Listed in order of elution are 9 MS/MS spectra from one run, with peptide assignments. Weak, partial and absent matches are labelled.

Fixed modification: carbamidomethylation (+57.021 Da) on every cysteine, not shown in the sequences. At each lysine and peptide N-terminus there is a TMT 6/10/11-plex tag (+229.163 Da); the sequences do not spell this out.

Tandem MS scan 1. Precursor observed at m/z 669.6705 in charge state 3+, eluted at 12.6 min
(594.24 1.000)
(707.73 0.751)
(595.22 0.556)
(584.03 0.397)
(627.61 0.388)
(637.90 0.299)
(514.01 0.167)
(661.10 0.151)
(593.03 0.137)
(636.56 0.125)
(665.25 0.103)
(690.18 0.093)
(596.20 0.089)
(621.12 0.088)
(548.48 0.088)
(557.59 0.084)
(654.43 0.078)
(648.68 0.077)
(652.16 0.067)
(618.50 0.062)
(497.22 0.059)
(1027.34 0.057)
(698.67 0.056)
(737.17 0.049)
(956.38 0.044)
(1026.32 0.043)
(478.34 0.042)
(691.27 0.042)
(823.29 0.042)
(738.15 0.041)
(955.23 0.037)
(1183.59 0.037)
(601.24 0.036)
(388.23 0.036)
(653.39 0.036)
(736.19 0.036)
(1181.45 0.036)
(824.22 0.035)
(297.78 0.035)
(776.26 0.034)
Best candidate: SEDEPPAASASAAPPPQR
Estimated confidence: highly likely
Backbone bonds with an ion: 9 of 17
Order not fixed by the main ion series: S1-E4, P5-A7, P15-R18
Assignments:
- 594.24: y5
- 707.73: b13²⁺
- 584.03: b10-H2O²⁺
- 627.61: b11-H2O²⁺
- 514.01: b8²⁺
- 593.03: b10²⁺
- 636.56: b11²⁺
- 665.25: y6
- 690.18: b4
- 548.48: b9-H2O²⁺
- 557.59: b9²⁺
- 497.22: y4
- 1026.32: b8
- 691.27: b4+i
- 823.29: y8
- 955.23: b7
- 736.19: y7
- 297.78: y5²⁺

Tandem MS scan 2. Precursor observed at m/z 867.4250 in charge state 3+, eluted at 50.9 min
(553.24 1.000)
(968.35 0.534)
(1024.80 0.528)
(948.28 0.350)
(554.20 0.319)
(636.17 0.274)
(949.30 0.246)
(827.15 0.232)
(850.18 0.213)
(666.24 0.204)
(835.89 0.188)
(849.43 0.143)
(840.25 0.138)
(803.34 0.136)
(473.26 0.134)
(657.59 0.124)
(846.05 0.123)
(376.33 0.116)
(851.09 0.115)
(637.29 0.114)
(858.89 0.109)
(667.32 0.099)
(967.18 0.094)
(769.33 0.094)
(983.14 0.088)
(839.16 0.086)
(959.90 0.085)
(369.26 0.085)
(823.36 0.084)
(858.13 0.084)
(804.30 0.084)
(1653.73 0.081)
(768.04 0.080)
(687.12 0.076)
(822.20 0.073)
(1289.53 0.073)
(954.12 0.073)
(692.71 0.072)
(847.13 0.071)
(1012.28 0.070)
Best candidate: GSVYPSQPAGDCWYHIPSPPR
Estimated confidence: highly likely
Backbone bonds with an ion: 7 of 20
Order not fixed by the main ion series: G1-V3, P5-Q7, P8-Y14, P17-S18, P19-R21
Assignments:
- 553.24: y5
- 968.35: b15²⁺
- 1024.80: b16²⁺
- 948.28: b7
- 554.20: y5+i
- 636.17: b4
- 949.30: b7+i
- 827.15: y14²⁺
- 666.24: y6
- 803.34: y7
- 473.26: b3
- 637.29: b4+i
- 667.32: y6+i
- 769.33: y13-H2O²⁺
- 983.14: y17²⁺
- 369.26: y3
- 804.30: y7+i

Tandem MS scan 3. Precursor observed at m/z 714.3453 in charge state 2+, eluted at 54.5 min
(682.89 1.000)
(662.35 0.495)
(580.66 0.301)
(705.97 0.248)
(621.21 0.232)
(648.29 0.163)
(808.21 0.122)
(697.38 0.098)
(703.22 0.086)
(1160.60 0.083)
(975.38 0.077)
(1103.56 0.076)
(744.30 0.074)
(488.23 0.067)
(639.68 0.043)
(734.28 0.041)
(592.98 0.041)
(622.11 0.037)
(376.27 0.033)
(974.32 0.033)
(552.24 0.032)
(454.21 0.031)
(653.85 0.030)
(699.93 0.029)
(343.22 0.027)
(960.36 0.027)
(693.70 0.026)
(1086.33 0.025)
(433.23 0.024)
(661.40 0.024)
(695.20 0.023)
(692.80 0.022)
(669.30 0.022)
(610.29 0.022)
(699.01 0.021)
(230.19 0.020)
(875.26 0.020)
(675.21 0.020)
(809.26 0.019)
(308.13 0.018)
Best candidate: VMNWDVQGYS
Estimated confidence: about even
Assignments:
- 974.32: b6
- 454.21: y4
- 875.26: b5
- 308.13: y3-H2O

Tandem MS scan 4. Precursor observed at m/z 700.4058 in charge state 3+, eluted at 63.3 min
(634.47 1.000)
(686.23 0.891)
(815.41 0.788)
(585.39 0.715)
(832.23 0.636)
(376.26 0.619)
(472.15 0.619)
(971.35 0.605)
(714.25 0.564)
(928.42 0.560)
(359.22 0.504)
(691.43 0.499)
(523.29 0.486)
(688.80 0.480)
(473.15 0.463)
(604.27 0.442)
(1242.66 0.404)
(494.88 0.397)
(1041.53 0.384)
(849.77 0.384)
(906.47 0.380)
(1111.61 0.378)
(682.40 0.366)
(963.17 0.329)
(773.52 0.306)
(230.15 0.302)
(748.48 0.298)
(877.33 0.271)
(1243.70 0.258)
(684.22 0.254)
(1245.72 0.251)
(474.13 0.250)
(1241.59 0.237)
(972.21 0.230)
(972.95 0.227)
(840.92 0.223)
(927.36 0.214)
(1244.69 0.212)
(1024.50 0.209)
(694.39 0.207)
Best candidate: GTSELDRPLQGTLTLLR
Estimated confidence: almost certain
Backbone bonds with an ion: 7 of 16
Order not fixed by the main ion series: G1-E4, L5-D6, P8-Q10, G11-T14
Assignments:
- 634.47: y11²⁺
- 832.23: b6
- 604.27: b4
- 494.88: b7²⁺
- 849.77: b14²⁺
- 906.47: b15²⁺
- 1111.61: y10
- 963.17: b16²⁺
- 773.52: y7
- 748.48: y13²⁺
- 840.92: b14-H2O²⁺
- 694.39: parent-H2O³⁺

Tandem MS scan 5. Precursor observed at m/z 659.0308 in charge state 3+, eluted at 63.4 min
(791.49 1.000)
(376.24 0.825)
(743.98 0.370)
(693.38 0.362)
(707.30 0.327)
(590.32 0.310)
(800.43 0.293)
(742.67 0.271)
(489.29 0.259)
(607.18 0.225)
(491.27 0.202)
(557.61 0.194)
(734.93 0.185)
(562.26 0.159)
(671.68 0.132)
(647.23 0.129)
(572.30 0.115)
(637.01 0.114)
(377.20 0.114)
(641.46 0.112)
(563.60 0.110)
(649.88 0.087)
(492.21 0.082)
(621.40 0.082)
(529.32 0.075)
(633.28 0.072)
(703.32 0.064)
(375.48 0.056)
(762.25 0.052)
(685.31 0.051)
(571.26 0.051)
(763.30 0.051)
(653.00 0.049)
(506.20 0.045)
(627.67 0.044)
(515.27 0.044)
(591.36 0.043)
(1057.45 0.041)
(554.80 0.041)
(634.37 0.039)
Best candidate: YIFSDDSSQLTIK
Estimated confidence: almost certain
Backbone bonds with an ion: 6 of 12
Order not fixed by the main ion series: Y1-I2, F3-S7, S8-Q9
Assignments:
- 791.49: b12-H2O²⁺ or y12²⁺
- 376.24: y1
- 743.98: b11²⁺
- 693.38: b10²⁺
- 590.32: y3
- 800.43: b12²⁺
- 489.29: y2
- 734.93: b11-H2O²⁺
- 572.30: y3-H2O
- 637.01: b9²⁺
- 377.20: y1+i
- 529.32: b7²⁺
- 703.32: y4
- 506.20: b2
- 627.67: b9-H2O²⁺
- 591.36: y3+i
- 1057.45: b7

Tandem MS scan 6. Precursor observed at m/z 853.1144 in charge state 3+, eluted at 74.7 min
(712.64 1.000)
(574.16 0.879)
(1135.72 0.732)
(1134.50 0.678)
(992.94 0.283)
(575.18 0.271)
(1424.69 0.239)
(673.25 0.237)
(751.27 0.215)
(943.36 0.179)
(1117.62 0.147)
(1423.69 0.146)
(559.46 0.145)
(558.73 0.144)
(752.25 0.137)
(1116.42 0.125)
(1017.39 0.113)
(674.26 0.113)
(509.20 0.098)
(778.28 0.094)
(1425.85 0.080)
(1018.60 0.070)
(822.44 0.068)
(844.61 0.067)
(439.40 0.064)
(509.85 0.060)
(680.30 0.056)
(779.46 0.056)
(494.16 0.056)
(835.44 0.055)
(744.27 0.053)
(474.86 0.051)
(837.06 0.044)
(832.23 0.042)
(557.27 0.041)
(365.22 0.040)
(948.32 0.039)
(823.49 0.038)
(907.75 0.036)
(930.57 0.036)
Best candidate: AQSFDVASVPPVAEWAVPQSSR
Estimated confidence: highly likely
Backbone bonds with an ion: 6 of 21
Order not fixed by the main ion series: A1-D5, V6-A7, S8-V9, P10-W15, P18-R22
Assignments:
- 712.64: y13²⁺
- 574.16: y5
- 1134.50: b9
- 992.94: b17²⁺
- 575.18: y5+i
- 673.25: y6
- 943.36: b16²⁺
- 1423.69: y13
- 1116.42: b9-H2O
- 1017.39: b8-H2O
- 674.26: y6+i
- 778.28: b5
- 779.46: b5+i
- 744.27: y7
- 557.27: y5-NH3
- 948.32: b7

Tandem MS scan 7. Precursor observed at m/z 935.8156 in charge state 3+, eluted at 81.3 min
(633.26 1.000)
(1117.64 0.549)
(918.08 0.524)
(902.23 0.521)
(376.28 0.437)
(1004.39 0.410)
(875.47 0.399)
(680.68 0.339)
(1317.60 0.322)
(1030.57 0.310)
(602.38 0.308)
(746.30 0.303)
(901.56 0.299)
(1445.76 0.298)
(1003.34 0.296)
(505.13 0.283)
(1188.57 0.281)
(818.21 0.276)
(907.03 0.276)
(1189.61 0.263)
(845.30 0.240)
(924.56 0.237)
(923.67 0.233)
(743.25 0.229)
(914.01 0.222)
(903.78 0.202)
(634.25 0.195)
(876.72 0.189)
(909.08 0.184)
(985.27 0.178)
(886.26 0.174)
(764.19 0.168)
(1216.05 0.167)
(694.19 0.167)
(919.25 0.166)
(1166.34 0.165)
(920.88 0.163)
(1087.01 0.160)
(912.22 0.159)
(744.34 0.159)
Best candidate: CIVSEWIAEQGNWQEIQEK
Estimated confidence: almost certain
Backbone bonds with an ion: 13 of 18
Order not fixed by the main ion series: C1-V3, S4-E5, G11-W13
Assignments:
- 633.26: y3
- 1117.64: b7
- 902.23: b13²⁺
- 376.28: y1
- 1004.39: b6
- 875.47: y5
- 680.68: y9²⁺
- 1317.60: b9
- 1030.57: b15²⁺
- 602.38: b3
- 746.30: y4
- 901.56: y13²⁺
- 1445.76: b10
- 1003.34: y6
- 505.13: y2
- 1188.57: b8
- 818.21: b5
- 845.30: y12²⁺
- 634.25: y3+i
- 1216.05: b18²⁺
- 1087.01: b16²⁺

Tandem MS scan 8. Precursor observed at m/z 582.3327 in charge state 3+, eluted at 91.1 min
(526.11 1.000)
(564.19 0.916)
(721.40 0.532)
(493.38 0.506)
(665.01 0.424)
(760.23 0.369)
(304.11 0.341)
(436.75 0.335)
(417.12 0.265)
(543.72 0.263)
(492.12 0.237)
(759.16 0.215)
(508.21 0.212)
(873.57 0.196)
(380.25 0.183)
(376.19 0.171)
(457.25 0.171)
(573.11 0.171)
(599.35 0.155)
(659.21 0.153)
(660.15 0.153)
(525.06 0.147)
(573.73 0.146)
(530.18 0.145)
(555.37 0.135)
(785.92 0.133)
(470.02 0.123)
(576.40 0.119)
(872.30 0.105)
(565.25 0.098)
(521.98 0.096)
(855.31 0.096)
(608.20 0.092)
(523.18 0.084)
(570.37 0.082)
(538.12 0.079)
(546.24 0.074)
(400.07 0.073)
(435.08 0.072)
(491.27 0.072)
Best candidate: AACGAVLLTELLER
Estimated confidence: almost certain
Backbone bonds with an ion: 8 of 13
Order not fixed by the main ion series: A1-V6
Assignments:
- 721.40: b12²⁺
- 493.38: b8²⁺
- 665.01: b11²⁺
- 760.23: y6
- 304.11: y2
- 436.75: b7²⁺
- 417.12: y3
- 543.72: b9²⁺ or y9²⁺
- 759.16: b6
- 659.21: y5
- 530.18: y4
- 785.92: b13²⁺
- 576.40: parent-H2O³⁺
- 872.30: b7
- 608.20: b10²⁺
- 400.07: y3-NH3

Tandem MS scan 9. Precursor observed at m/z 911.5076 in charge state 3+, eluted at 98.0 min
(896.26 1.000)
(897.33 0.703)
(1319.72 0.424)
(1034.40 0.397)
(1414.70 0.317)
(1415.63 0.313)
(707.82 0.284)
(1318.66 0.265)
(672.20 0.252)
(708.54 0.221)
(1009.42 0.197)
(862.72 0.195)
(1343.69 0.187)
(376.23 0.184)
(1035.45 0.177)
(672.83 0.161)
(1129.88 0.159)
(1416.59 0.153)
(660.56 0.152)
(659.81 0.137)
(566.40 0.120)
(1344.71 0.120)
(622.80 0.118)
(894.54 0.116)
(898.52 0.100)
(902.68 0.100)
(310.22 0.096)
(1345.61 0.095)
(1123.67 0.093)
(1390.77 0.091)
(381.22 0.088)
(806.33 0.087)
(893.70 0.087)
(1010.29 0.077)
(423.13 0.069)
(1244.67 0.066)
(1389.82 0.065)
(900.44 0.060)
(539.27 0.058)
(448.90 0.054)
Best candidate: EVTDTQMPLVAPVILPEMYK
Estimated confidence: highly likely
Backbone bonds with an ion: 10 of 19
Order not fixed by the main ion series: E1-M7, P12-V13, P16-M18
Assignments:
- 896.26: y5
- 897.33: y5+i
- 1034.40: b7
- 1414.70: b11
- 1415.63: b11+i
- 707.82: b11²⁺
- 1318.66: y9
- 672.20: b10²⁺
- 1009.42: y6
- 862.72: b14²⁺
- 1343.69: b10
- 376.23: y1
- 1035.45: b7+i
- 659.81: y9²⁺
- 566.40: b8²⁺
- 1344.71: b10+i
- 622.80: b9²⁺
- 806.33: b13²⁺
- 1010.29: y6+i
- 1244.67: b9
- 1389.82: y10
- 539.27: y2
- 448.90: y5²⁺

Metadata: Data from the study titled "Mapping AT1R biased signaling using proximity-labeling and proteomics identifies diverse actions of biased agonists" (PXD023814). The sample under study is from Homo sapiens. Digestion protease: trypsin. Precursors were fragmented using CID. Low-resolution MS/MS; allow 0.5 m/z on fragment masses.